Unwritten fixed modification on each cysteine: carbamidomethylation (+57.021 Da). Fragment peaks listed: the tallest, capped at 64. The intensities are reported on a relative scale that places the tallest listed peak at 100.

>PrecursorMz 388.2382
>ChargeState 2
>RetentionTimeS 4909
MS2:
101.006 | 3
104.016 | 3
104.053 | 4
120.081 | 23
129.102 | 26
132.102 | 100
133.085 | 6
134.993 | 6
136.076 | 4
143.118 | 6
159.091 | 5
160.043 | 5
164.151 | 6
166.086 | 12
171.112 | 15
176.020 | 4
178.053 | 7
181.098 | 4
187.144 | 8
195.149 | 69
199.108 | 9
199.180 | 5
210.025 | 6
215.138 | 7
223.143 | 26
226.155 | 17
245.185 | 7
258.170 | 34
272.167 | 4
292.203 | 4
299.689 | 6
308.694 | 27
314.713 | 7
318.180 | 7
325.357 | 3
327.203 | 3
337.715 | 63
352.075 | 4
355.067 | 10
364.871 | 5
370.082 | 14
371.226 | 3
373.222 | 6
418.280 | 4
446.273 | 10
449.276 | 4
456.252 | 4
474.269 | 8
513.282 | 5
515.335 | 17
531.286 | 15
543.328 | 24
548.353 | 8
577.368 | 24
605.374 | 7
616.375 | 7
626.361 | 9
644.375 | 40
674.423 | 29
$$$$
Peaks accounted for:
120.081 F immonium
132.102 y1
171.112 a2
181.098 b2-18
199.108 b2
226.155 internal PK
245.185 y2
318.180 internal FGL
327.203 b3
337.715 y6^2+
373.222 internal PKF
446.273 a4
449.276 y4
474.269 b4
513.282 b5-18
531.286 b5
543.328 internal PKFGL
577.368 y5
626.361 b6-18
644.375 b6
674.423 y6
Potential peptides:
* TPKFGLL (0.99)
Intensity explained: 52%
Cleavages seen: 6 of 6
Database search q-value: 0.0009
Protein: Dihydroxyacetone phosphate acyltransferase (GNPAT, O15228)
Location: 254-260
Protein's organism: Homo sapiens
Residues the ladder does not order: none

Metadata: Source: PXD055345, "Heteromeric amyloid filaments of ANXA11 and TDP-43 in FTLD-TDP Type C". Origin (species): Homo sapiens. Sample details: material: prefrontal cortex, sarkosyl-insoluble filament extract; clinical group: FTLD-TDP type C; extract: sarkosyl-insoluble, chymotrypsin digest; fraction: 1. Digestion of the proteins employed chymotrypsin. Note that the data were acquired on Q Exactive Plus with HCD fragmentation.